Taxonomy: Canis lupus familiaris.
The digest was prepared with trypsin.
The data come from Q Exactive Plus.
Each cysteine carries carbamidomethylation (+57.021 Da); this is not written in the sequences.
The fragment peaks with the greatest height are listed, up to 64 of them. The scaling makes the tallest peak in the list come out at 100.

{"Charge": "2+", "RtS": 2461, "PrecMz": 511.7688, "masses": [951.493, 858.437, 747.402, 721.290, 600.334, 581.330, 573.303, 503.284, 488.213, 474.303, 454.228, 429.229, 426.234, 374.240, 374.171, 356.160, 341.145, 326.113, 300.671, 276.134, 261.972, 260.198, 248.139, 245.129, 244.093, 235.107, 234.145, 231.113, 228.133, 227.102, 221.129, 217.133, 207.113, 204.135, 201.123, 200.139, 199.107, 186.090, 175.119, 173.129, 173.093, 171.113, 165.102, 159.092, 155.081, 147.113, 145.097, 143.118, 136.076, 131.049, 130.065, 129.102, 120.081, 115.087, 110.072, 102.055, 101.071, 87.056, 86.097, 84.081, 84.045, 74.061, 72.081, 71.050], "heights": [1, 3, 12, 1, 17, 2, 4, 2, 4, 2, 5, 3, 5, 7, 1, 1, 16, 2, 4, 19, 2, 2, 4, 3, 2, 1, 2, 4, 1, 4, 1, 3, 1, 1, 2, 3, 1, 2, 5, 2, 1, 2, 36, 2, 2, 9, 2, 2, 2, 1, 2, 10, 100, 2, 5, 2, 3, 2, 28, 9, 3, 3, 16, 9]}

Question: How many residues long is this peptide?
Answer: 8 residues.

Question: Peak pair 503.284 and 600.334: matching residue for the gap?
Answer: Subtraction gives 97.050, which matches the residue mass of proline (P) (97.053).

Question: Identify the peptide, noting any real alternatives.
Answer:
  FQFPENIK, 99%

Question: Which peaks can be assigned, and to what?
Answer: imm(E-H2O) = 84.045 | imm(K-NH3) = 84.081 | imm(L/I) = 86.097 | imm(N) = 87.056 | imm(Q) = 101.071 | imm(E) = 102.055 | imm(F) = 120.081 | y1-H2O = 129.102 | y1 = 147.113 | int PE-CO = 199.107 | int NI-CO = 200.139 | int FP-CO = 217.133 | int PE = 227.102 | int NI = 228.133 | int EN = 244.093 | int FP = 245.129 | a2 = 248.139 | y2 = 260.198 | b2 = 276.134 | y5++ = 300.671 | int PEN = 341.145 | int FPE-H2O = 356.160 | int FPE = 374.171 | y3 = 374.240 | y7-H2O++ = 429.229 | int PENI = 454.228 | int FPEN = 488.213 | y4 = 503.284 | y5 = 600.334 | y6 = 747.402 | y7-NH3 = 858.437